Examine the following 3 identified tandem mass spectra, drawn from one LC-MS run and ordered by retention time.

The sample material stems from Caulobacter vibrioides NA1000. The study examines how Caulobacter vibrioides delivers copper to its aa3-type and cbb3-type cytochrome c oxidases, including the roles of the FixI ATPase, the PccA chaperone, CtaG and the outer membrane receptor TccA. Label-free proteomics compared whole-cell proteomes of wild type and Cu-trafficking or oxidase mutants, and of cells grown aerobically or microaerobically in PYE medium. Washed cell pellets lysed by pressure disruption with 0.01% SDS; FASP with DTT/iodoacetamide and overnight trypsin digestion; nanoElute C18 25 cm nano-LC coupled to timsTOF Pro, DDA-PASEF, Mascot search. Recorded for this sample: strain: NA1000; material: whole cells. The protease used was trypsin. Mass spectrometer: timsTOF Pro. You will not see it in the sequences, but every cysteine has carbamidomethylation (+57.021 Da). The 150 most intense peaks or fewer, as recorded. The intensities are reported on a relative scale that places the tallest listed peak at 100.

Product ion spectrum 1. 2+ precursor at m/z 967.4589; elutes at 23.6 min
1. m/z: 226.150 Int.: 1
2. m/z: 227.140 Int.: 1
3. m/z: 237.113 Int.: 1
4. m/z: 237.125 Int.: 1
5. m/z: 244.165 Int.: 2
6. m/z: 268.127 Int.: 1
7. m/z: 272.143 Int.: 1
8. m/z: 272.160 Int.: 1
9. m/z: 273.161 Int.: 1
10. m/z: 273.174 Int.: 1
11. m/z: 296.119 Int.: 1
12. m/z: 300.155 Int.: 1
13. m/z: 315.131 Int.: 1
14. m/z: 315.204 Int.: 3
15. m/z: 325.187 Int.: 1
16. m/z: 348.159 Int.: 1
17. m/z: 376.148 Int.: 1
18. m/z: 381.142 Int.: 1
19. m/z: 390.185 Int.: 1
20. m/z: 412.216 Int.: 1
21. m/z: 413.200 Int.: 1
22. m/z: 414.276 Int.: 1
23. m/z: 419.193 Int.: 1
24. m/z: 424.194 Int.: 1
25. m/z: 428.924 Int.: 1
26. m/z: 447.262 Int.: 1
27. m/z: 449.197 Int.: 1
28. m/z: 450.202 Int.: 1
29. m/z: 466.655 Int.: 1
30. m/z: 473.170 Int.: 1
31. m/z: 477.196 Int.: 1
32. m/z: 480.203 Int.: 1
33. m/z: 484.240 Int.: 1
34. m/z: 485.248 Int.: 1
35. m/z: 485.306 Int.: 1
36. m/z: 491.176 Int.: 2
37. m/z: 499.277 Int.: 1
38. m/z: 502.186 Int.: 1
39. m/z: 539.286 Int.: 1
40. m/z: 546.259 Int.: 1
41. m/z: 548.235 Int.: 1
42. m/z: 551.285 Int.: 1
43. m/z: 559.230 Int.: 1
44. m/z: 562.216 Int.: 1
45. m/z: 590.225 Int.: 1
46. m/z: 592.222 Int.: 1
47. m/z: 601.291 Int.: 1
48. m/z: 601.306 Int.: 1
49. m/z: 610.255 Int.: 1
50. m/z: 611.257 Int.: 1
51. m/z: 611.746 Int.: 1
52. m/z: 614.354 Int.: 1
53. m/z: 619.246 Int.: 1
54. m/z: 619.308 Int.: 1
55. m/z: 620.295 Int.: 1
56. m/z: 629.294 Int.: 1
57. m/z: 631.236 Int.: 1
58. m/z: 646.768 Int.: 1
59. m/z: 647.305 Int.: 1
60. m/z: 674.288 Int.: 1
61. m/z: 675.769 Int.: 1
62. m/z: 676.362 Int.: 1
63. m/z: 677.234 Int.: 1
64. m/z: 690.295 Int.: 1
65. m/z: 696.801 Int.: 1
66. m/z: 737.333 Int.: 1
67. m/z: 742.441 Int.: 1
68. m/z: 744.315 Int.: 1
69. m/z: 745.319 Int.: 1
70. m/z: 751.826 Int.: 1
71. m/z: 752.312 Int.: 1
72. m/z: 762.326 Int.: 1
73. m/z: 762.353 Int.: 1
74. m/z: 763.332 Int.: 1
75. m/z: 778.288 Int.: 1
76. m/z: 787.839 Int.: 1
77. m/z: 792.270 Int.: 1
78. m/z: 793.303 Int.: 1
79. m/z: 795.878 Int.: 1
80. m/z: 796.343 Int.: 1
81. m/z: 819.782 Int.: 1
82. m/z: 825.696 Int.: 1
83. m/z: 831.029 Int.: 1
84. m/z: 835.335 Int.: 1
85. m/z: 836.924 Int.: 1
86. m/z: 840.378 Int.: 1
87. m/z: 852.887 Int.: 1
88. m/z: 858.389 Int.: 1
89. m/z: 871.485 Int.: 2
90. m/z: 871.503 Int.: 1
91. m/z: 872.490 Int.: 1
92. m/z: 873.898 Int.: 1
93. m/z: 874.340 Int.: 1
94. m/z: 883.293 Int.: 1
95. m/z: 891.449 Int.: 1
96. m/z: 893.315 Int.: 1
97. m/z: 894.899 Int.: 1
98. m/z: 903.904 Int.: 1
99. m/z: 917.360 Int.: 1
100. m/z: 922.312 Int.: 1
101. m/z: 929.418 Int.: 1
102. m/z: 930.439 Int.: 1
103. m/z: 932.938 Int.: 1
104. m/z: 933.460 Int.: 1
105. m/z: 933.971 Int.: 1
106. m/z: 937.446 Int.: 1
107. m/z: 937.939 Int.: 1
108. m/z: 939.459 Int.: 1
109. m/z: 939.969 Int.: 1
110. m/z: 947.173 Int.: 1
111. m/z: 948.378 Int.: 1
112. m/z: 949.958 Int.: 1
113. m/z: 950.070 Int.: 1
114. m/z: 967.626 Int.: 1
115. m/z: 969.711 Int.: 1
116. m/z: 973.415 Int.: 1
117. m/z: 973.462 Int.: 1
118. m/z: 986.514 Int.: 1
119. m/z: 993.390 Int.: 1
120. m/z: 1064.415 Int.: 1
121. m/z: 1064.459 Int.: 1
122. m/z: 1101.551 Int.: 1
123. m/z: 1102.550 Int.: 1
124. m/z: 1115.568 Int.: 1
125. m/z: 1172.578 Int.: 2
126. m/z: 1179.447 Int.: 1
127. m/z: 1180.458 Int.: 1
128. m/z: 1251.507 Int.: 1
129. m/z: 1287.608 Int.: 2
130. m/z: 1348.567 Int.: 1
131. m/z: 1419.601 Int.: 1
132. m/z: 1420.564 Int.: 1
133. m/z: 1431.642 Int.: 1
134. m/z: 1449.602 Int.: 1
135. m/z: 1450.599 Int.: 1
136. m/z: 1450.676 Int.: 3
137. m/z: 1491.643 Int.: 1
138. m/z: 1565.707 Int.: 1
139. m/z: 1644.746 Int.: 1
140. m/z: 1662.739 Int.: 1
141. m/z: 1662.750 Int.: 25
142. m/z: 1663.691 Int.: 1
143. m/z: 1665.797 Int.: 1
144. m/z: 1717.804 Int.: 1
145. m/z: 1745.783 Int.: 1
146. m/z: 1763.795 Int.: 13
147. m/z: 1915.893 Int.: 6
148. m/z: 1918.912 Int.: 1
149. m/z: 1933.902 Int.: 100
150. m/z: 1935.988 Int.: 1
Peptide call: AVTPDYDADDEKEAVAPK, probability 0.99
Assigned peaks:
y2-17	227.14
y2	244.17
b3	272.16
b3 isotope	273.16
int. EAV	300.16
y3	315.20
int. PDY	376.15
int. VTPD	413.20
y4	414.28
int. TPDY	477.20
b5	484.24
b5 isotope	485.25
y5	485.31
int. PDYD	491.18
int. PDYDA	562.22
y6	614.35
a6	619.31
b6-18	629.29
b6	647.31
y7	742.44
b7-18	744.32
b7-18 isotope	745.32
b14-17(2+)	752.31
b7	762.33
b7 isotope	763.33
y8	871.49
y8 isotope	872.49
y9	986.51
y10	1101.55
y10 isotope	1102.55
y11	1172.58
y12	1287.61
b13	1449.60
b13 isotope	1450.60
y13	1450.68
y14	1565.71
y15-18	1644.75
y15	1662.75
y16-18	1745.78
y16	1763.80
p	1933.90

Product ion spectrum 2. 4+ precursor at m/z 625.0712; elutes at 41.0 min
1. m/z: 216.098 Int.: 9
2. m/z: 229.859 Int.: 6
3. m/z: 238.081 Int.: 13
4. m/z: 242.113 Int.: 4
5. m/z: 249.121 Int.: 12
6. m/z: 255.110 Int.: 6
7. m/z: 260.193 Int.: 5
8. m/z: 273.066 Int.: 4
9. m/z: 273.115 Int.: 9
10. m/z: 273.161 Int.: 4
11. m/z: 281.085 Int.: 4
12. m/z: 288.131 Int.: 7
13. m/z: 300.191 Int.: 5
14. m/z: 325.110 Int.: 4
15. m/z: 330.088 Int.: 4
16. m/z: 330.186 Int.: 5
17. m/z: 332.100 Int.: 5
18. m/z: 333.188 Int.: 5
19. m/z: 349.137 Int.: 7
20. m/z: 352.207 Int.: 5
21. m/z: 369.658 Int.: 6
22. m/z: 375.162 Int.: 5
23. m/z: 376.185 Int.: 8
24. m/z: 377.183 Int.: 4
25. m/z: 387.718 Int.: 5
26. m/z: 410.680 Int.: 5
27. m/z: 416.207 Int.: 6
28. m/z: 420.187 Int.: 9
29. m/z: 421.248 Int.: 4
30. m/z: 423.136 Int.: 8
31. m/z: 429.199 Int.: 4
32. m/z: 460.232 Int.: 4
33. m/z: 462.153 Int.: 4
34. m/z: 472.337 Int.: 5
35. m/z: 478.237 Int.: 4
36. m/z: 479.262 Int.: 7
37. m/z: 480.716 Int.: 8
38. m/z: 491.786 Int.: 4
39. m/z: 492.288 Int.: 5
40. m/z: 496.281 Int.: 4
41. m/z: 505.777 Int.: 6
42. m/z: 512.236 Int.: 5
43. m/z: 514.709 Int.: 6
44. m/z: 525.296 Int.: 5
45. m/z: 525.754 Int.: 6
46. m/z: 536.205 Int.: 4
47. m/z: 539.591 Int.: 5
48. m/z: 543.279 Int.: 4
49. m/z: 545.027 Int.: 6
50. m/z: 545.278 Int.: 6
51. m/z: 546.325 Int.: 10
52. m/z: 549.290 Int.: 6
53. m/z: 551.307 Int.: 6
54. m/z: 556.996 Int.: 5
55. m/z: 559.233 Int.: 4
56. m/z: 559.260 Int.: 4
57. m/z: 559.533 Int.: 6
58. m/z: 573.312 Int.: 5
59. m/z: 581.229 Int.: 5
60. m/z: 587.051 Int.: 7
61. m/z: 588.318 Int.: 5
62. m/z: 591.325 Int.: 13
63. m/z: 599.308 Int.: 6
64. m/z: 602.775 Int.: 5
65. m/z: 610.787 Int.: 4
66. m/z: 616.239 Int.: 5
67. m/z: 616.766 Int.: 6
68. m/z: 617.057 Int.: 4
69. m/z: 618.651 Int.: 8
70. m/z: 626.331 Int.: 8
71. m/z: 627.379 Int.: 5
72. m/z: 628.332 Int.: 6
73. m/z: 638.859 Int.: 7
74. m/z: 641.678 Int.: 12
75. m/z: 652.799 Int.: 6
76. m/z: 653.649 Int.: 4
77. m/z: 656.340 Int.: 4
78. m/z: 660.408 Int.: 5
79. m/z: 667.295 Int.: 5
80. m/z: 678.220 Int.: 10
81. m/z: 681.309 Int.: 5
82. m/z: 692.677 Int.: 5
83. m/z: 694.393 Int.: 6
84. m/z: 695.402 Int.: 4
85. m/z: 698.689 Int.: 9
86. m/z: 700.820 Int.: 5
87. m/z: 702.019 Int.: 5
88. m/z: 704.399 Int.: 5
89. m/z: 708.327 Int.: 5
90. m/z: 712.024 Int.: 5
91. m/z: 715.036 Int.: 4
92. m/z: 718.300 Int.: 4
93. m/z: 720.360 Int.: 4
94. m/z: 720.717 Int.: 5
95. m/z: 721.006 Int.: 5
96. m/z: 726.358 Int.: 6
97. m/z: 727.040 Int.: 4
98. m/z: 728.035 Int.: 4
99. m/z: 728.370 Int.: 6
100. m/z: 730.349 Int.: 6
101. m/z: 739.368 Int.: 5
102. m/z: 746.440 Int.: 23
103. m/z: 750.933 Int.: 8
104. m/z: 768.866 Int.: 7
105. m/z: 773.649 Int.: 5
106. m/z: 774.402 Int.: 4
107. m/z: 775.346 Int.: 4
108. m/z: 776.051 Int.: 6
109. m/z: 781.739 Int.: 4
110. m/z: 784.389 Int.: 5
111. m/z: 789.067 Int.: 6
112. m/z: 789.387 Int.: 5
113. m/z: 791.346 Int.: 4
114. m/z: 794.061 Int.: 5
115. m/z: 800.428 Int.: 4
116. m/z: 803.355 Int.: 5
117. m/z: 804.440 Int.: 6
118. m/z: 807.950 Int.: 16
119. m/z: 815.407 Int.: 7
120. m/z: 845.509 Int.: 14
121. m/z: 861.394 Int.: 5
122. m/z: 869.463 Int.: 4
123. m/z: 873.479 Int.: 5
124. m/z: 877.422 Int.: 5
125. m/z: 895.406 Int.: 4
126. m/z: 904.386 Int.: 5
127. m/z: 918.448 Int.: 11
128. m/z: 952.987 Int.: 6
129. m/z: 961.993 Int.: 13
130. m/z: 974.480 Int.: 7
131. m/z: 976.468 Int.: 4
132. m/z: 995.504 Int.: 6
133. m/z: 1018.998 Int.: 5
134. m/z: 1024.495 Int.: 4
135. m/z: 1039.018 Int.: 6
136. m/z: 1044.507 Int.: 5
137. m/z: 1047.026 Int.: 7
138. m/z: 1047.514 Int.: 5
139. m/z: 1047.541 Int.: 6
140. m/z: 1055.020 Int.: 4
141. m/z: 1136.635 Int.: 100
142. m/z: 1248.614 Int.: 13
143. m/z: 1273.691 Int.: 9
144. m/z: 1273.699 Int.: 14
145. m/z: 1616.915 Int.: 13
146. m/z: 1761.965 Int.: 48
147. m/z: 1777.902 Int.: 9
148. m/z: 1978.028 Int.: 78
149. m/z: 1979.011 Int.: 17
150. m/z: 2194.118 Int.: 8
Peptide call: VGFTNGCFDLLHPGHVSLLSQAK, probability 0.90
Assigned peaks:
int. VSL	300.19
int. NGC	332.10
int. FDL	376.19
int. GFTN	420.19
int. HPGH	429.20
int. PGHVS	478.24
int. DLLH	479.26
y9(2+)	491.79
y9(2+) isotope	492.29
y5	546.33
int. PGHVSL	591.33
b7-18	718.30
y7	746.44
b22(3+)	784.39
y15(2+)	807.95
y8	845.51
y17-17(2+)	952.99
b18(2+)	976.47
y19(2+)	1047.03
y11	1136.64
y12	1273.70
y16	1761.97
y20	2194.12

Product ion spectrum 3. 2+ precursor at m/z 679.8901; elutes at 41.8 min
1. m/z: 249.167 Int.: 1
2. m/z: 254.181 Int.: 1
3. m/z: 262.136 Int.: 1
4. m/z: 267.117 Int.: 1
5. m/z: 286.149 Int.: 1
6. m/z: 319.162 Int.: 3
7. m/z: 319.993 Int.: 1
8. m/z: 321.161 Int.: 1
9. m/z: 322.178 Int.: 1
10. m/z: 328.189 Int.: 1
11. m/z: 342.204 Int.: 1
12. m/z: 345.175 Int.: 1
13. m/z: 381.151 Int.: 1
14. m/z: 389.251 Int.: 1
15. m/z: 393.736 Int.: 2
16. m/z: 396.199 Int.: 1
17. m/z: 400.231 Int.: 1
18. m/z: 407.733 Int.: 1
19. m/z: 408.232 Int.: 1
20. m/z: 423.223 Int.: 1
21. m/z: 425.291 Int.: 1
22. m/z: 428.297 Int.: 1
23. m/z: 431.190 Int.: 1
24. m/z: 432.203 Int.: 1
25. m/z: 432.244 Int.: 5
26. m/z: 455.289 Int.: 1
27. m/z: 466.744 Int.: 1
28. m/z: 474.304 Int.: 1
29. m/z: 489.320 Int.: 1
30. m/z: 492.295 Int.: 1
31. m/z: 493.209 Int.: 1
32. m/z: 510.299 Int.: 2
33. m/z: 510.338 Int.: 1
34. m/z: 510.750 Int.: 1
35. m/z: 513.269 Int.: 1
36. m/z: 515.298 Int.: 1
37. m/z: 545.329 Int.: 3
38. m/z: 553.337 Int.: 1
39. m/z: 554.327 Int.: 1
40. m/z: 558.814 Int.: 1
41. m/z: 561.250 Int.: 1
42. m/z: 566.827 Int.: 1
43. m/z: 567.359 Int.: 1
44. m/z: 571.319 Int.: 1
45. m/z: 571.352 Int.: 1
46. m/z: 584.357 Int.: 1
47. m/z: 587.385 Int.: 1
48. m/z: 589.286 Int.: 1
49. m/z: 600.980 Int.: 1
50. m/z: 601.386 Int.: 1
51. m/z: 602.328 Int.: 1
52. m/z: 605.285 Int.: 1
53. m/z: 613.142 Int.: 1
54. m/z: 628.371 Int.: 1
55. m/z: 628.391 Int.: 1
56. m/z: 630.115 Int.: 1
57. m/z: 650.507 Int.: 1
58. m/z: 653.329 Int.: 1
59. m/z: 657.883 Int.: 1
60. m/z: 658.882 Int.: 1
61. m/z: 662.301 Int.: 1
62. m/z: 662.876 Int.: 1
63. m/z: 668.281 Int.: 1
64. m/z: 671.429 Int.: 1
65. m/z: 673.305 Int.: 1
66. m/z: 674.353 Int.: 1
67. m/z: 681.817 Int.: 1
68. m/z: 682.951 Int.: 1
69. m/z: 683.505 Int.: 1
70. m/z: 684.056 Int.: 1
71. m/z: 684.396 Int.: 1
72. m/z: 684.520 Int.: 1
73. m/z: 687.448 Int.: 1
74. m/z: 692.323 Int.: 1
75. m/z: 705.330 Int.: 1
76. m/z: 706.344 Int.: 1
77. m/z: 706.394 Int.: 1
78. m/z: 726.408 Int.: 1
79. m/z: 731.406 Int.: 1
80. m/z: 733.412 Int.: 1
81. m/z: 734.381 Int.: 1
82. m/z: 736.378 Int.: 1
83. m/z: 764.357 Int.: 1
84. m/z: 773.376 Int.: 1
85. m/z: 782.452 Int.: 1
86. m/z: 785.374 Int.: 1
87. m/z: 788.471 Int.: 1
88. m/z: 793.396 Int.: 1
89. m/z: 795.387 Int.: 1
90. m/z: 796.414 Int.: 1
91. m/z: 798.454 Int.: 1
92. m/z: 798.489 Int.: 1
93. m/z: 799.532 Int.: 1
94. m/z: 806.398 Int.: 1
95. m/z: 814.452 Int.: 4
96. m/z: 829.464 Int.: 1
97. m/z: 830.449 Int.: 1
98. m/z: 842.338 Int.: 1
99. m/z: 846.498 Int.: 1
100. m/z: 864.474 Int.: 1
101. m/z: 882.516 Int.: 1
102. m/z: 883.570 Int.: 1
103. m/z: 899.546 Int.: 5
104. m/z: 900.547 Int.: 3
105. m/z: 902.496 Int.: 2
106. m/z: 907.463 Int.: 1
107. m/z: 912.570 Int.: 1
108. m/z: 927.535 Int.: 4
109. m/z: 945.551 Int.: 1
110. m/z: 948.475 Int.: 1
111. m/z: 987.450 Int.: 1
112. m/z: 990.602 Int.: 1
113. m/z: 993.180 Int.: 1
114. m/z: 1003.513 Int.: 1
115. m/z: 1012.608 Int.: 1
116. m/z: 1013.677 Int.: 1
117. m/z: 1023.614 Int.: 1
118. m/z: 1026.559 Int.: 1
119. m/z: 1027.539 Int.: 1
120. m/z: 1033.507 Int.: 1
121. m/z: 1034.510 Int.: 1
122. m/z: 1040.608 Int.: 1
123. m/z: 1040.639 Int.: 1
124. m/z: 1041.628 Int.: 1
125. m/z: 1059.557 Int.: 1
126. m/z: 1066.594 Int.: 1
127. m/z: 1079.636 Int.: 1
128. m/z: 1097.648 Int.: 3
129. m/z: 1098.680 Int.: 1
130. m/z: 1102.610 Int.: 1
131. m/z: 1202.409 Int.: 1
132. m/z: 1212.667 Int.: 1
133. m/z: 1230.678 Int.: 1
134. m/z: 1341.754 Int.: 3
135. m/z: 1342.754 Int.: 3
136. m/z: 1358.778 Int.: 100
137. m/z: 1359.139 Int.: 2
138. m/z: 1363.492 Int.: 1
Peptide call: RLSLTGWLLGDK, probability 0.90
Assigned peaks:
y2	262.14
y3	319.16
b7(2+)	407.73
b7(2+) isotope	408.23
y4	432.24
y5	545.33
b5-18	553.34
b5-17	554.33
b5	571.35
b6	628.37
y6	731.41
b7	814.45
a8	899.55
a8 isotope	900.55
b8	927.54
b9	1040.61
b10-18	1079.64
b10	1097.65
b11	1212.67
p	1358.78